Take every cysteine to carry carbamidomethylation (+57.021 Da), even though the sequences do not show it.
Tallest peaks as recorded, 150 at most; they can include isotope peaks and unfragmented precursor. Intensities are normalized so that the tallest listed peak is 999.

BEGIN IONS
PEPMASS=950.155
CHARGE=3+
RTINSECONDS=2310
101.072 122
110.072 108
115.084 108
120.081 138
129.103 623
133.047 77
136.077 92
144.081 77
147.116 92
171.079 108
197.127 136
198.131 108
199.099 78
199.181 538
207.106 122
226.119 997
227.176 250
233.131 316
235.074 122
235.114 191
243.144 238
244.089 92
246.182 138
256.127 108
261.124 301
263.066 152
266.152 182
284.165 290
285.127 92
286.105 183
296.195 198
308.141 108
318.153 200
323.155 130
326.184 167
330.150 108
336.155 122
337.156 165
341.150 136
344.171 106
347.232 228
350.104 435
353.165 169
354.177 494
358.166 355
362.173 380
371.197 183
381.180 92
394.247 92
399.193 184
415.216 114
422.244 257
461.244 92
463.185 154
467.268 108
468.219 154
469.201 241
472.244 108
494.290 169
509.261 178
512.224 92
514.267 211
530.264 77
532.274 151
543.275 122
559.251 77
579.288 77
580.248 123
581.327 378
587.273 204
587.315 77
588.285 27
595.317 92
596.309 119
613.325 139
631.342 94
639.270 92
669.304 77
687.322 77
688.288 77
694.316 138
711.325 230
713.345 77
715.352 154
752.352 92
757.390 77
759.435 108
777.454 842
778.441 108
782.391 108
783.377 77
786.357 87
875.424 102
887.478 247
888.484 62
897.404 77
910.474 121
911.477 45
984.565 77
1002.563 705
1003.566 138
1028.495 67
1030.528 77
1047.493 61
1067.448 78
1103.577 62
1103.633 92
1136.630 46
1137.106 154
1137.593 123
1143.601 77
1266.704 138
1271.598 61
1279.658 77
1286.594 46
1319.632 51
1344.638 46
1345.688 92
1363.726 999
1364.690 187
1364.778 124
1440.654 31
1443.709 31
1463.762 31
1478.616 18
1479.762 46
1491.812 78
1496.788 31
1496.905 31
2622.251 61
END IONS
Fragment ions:
y2	246.182
y3	347.232
y4	494.290
y5	581.327
y7	777.454
y9	1002.563
y12	1363.726
y13	1491.812
y20^2	1137.106
y23	2622.251
b2	227.176
b4	461.244
b11	1286.594
y1-18	129.103
y7-18	759.435
y9-18	984.565
b3-18	296.195
b7-18	783.377
a2	199.181
internal SFT	336.155
internal SM[Oxidation]D	350.104
internal PQQ	354.177
internal PYT	362.173
internal LSM[Oxidation]D	463.185
internal DPQQ	469.201
internal PVSFT	532.274
internal PVSFTV	631.342
imm. Q	101.072
imm. F	120.081
imm. Y	136.077
y9 iso1	1003.566
Leading candidate: LLSM[Oxidation]DPQQLEDAKPYTPQPVSFTVK
Conf.: very likely, 90%
Could also be: none close
Bonds covered: 12 of 24
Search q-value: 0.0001
Order not shown by the fragments: S3-M4, P6-D11, P14-T16, P17-Q18, P19-V20, V24-K25

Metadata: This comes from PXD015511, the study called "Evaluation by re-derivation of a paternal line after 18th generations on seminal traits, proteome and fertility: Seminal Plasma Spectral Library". Taxon: Oryctolagus cuniculus. Sample details: strain: paternal line R; material: seminal plasma; extract: 1D SDS-PAGE gel slices, in-gel trypsin digest. Digestion protease: trypsin. Measured on TripleTOF 5600.